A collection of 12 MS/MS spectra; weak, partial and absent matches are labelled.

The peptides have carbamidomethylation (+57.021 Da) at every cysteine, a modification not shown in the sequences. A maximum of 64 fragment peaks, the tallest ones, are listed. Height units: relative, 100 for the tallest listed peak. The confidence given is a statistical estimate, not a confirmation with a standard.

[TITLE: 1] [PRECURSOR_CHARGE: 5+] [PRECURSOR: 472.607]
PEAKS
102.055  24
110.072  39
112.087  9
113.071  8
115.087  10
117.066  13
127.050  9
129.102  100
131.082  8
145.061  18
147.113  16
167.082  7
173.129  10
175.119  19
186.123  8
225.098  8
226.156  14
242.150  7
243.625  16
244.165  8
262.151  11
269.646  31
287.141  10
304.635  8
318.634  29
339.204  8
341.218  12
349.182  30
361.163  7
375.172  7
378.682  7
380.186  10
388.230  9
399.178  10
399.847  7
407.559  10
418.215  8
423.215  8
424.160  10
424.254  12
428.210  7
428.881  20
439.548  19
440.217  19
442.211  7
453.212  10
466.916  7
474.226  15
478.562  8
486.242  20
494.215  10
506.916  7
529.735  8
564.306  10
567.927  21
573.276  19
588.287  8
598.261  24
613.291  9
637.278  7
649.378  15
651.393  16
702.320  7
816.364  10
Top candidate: GTKGSEDS[Phospho]PPKHAGNNESHSSR (prob. 80%); alternatively GT[Phospho]KGSEDSPPKHAGNNESHSSR (prob. 10%); alternatively GTKGS[Phospho]EDSPPKHAGNNESHSSR (prob. 10%)
These differ only in where the modification sits.
Peak identities for the first candidate:
  102.055 imm(E)
  110.072 imm(H)
  112.087 imm(R-17)
  131.082 a2
  175.119 y1
  243.625 y4^2
  262.151 y2
  287.141 y5^2
  349.182 y3
  399.178 y11^3
  474.226 y13^3
  486.242 y4
  494.215 y9^2
  529.735 y10^2
  573.276 y5
  598.261 y11^2
  702.320 y6
  816.364 y7

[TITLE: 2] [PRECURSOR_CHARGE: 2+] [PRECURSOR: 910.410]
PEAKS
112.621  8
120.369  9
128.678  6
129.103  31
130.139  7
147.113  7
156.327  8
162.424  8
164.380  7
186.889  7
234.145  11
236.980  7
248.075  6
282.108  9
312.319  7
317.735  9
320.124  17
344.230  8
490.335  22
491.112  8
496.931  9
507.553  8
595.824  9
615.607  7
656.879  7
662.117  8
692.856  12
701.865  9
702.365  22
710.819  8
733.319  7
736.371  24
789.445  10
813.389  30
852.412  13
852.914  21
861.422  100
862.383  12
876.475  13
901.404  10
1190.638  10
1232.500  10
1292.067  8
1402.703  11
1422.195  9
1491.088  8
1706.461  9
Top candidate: unidentified

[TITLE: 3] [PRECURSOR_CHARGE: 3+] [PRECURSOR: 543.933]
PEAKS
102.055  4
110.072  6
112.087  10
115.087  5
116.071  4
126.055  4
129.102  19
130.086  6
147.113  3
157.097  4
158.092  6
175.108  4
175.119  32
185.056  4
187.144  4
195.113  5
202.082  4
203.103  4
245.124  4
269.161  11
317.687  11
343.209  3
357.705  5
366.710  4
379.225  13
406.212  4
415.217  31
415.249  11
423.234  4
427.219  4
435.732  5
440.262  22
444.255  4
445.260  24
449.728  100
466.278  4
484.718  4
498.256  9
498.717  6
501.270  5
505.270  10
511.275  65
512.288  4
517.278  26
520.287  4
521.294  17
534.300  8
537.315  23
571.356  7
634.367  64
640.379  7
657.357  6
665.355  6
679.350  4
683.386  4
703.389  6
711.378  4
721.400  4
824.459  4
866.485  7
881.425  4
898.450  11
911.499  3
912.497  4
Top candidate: SNSLRRDS[Phospho]PPPPAR (prob. 80%); alternatively SNS[Phospho]LRRDSPPPPAR (prob. 15%)
These differ only in where the modification sits.
Peak identities for the first candidate:
  112.087 imm(R-17)
  158.092 y1-17
  175.119 y1
  185.056 b2-17
  195.113 internal PP
  202.082 b2
  269.161 y5^2
  317.687 y6^2
  343.209 y3
  357.705 b6^2
  406.212 b7-18^2
  415.217 b7^2
  423.234 y4-17
  440.262 y4
  449.728 b8-98^2
  498.256 b9-98^2
  498.717 b8^2
  511.275 p-98^3
  520.287 y5-17
  537.315 y5
  634.367 y6
  679.350 b13-98^2
  703.389 y7-98
  898.450 b8-98

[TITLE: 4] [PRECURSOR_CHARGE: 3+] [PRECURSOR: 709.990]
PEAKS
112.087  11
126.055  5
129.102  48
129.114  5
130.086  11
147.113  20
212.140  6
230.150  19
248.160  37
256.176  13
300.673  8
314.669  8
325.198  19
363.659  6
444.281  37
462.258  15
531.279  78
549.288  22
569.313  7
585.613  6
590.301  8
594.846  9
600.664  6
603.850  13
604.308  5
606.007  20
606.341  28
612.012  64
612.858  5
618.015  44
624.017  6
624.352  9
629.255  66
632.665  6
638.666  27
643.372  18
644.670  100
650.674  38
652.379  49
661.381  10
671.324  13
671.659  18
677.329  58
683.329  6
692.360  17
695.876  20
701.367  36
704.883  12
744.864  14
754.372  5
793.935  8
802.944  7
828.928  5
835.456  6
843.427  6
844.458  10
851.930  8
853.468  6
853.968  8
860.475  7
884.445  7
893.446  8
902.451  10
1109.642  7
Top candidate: RVS[Phospho]HS[Phospho]PPPKQRSS[Phospho]PVTK (prob. 75%); alternatively RVS[Phospho]HS[Phospho]PPPKQRS[Phospho]SPVTK (prob. 20%)
These differ only in where the modification sits.
Peak identities for the first candidate:
  112.087 imm(R-17)
  129.102 y1-18
  129.114 a1
  130.086 y1-17
  147.113 y1
  230.150 y2-18
  248.160 y2
  256.176 b2
  300.673 y6-98^2
  325.198 b3-98
  363.659 b6-98^2
  444.281 y4
  462.258 b4-98
  603.850 y11-98^2
  604.308 y10^2
  629.255 b5-98
  652.379 y12-98^2
  677.329 p-98^3
  692.360 y12-18^2
  701.367 y12^2
  1109.642 y10-98

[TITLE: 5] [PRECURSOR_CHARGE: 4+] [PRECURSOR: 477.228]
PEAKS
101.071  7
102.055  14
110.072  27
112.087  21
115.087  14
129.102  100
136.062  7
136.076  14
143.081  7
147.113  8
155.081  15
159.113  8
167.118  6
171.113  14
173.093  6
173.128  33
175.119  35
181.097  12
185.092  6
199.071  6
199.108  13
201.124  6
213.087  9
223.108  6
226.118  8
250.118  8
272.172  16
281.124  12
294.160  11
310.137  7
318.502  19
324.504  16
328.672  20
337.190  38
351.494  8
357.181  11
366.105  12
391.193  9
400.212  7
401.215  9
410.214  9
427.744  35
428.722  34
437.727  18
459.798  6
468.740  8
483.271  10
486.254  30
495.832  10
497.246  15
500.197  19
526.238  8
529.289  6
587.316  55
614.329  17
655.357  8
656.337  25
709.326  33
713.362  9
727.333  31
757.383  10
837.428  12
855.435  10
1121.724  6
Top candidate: unknown

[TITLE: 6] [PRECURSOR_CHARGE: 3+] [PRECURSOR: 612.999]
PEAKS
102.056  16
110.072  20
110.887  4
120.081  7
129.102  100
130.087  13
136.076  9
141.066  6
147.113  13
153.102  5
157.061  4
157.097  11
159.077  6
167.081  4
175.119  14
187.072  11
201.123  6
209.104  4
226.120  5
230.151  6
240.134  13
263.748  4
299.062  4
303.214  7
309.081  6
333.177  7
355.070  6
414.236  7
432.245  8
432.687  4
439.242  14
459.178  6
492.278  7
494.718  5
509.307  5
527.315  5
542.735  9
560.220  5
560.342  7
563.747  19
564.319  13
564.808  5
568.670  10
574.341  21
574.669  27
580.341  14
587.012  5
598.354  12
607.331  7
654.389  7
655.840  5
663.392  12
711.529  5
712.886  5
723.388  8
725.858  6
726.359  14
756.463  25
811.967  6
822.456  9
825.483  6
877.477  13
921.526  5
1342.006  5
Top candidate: VGEKLATKSS[Phospho]PVKVGEK (prob. 85%); alternatively VGEKLATKS[Phospho]SPVKVGEK (prob. 10%)
These differ only in where the modification sits.
Peak identities for the first candidate:
  102.056 imm(E)
  129.102 a2
  130.087 y1-17
  147.113 y1
  157.097 b2
  159.077 internal GE-28
  187.072 internal GE
  230.151 internal TK
  333.177 y3
  414.236 b4
  432.245 y4
  492.278 b10-98^2
  509.307 b5-18
  527.315 b5
  560.342 y5
  580.341 p-98^3
  598.354 b6
  607.331 p-17^3
  654.389 b13-98^2
  655.840 y12^2
  663.392 y13-98^2
  756.463 y7
  825.483 y8-98

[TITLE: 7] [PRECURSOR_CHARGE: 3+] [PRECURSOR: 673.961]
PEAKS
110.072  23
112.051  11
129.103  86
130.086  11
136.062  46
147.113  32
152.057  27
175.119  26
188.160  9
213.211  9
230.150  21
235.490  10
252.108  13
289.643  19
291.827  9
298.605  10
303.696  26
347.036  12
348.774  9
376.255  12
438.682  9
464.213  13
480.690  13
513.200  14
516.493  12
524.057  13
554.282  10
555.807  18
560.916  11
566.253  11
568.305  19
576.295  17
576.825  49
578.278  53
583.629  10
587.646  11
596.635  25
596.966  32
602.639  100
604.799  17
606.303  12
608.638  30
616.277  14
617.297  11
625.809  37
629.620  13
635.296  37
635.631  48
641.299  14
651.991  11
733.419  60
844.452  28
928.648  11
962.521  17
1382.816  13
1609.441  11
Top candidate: not identified

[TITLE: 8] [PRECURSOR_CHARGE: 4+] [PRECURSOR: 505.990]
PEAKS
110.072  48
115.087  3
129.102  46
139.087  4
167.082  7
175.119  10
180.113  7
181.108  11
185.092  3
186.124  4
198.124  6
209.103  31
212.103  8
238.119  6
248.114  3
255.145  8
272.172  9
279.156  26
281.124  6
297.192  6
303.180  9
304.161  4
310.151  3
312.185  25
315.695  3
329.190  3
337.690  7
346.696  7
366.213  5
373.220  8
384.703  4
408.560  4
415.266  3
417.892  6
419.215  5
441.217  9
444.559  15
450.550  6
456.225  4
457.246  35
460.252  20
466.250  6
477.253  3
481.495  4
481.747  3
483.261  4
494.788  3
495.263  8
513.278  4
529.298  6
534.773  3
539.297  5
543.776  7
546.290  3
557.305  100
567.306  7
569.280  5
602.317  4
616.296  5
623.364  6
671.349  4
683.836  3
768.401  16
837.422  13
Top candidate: HATGKKS[Phospho]PAKS[Phospho]PNPSTPR (prob. 98%)
Peak identities:
  110.072 imm(H)
  167.082 internal PS-18
  175.119 y1
  181.108 a2
  185.092 internal PS
  186.124 internal GK
  209.103 b2
  212.103 internal PN
  255.145 y2-17
  272.172 y2
  279.156 y5^2
  297.192 internal PAK
  303.180 b6-18^2
  310.151 b3
  312.185 b6^2
  346.696 b7-98^2
  373.220 y3
  384.703 y7^2
  415.266 internal TGKK
  419.215 y8-98^2
  460.252 y4
  477.253 b5-18
  481.495 p-98^4
  481.747 p-98^4 iso1
  483.261 y9-98^2
  494.788 b10-98^2
  495.263 b5
  534.773 b10-18^2
  539.297 y5-18
  543.776 b10^2
  557.305 y5
  567.306 y11-98^2
  616.296 y11^2
  623.364 b6
  671.349 y6
  683.836 b13-98^2
  768.401 y7
  837.422 y8-98

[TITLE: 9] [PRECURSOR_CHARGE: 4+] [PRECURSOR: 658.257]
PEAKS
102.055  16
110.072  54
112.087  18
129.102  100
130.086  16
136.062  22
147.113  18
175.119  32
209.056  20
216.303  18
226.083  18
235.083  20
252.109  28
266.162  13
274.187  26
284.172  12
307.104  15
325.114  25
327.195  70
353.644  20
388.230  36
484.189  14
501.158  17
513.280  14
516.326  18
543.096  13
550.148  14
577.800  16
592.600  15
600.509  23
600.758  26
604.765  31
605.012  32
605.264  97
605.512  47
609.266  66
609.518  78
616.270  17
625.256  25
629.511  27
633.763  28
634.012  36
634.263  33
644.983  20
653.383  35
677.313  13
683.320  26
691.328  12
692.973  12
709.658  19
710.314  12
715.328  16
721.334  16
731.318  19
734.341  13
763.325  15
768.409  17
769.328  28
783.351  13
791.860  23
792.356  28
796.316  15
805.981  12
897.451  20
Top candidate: KDDSHS[Phospho]AEDS[Phospho]EDEKEDHKNVR (prob. 60%); alternatively KDDS[Phospho]HSAEDS[Phospho]EDEKEDHKNVR (prob. 40%)
These differ only in where the modification sits.
Peak identities for the first candidate:
  102.055 imm(E)
  110.072 imm(H)
  112.087 imm(R-17)
  175.119 y1
  274.187 y2
  327.195 y5^2
  388.230 y3
  484.189 b9-98^2
  513.280 y8^2
  516.326 y4
  577.800 y9^2
  633.763 p-98^4
  634.012 p-98^4 iso1
  634.263 p-98^4 iso2
  653.383 y5
  691.328 y11-17^2
  734.341 y12-98^2
  768.409 y6
  791.860 y13-98^2
  792.356 y13-98^2 iso1
  897.451 y7

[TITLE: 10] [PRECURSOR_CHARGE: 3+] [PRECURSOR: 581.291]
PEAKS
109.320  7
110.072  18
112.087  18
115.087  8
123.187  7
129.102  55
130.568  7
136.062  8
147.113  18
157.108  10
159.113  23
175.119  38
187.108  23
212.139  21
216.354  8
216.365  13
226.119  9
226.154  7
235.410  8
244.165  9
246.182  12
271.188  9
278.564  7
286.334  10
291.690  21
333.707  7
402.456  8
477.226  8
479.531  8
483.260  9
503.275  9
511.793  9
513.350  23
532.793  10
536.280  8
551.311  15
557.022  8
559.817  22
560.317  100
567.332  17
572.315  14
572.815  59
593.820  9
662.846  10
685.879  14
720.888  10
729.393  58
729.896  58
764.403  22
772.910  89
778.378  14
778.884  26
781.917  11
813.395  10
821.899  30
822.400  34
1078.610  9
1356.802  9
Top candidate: not identified

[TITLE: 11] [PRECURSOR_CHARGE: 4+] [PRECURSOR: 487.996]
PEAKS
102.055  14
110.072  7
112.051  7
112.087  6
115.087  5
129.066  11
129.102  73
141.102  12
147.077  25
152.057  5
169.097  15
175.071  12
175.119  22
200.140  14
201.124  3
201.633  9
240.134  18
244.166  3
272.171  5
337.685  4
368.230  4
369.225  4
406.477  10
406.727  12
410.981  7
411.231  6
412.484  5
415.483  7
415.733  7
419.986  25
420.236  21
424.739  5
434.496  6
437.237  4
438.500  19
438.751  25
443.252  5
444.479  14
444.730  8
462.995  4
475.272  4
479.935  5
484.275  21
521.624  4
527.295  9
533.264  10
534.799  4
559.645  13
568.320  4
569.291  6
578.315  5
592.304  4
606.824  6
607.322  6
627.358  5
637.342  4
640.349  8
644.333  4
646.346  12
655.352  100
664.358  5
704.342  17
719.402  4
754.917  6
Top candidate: SSPAAKPGSTPSRPSS[Phospho]AKR (prob. 45%); alternatively SSPAAKPGSTPSRPS[Phospho]SAKR (prob. 40%); alternatively SSPAAKPGSTPS[Phospho]RPSSAKR (prob. 10%)
These differ only in where the modification sits.
Peak identities for the first candidate:
  112.087 imm(R-17)
  147.077 a2
  175.071 b2
  175.119 y1
  240.134 internal PAA
  368.230 internal PAAK
  444.479 y17^4
  444.730 y17^4 iso1
  484.275 y9-98^2
  533.264 y9^2
  534.799 y10-98^2
  578.315 y11-98^2
  606.824 y12-98^2
  607.322 y12-98^2 iso1
  627.358 y6-98
  655.352 y13-98^2
  704.342 y13^2
  719.402 y14-98^2
  754.917 y15-98^2

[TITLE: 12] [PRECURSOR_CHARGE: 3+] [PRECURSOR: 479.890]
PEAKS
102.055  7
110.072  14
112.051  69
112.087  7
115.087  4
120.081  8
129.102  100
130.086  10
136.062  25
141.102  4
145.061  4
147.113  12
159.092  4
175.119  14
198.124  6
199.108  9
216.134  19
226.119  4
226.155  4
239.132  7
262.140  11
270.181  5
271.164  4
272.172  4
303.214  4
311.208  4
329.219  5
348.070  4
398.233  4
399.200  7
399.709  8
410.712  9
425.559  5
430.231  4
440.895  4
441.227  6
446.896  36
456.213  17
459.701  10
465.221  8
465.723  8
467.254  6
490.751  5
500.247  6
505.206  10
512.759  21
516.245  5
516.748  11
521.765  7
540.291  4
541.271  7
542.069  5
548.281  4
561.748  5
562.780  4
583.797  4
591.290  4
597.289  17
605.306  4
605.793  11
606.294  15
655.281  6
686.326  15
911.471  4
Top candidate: KSGSS[Phospho]PKWTHDK (prob. 95%)
Peak identities:
  110.072 imm(H)
  129.102 y1-18
  130.086 y1-17
  147.113 y1
  159.092 imm(W)
  198.124 b2-18
  199.108 b2-17
  216.134 b2
  262.140 y2
  399.200 y3
  490.751 y8-98^2
  500.247 y4
  562.780 y10-98^2
  597.289 b11-98^2
  606.294 y11-98^2
  655.281 y11^2
  686.326 y5
  911.471 y7

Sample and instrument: organism=Homo sapiens. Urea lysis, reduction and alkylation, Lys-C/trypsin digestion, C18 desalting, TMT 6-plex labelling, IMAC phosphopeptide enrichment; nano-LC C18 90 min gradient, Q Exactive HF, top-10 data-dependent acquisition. The spectra were recorded on Q Exactive HF.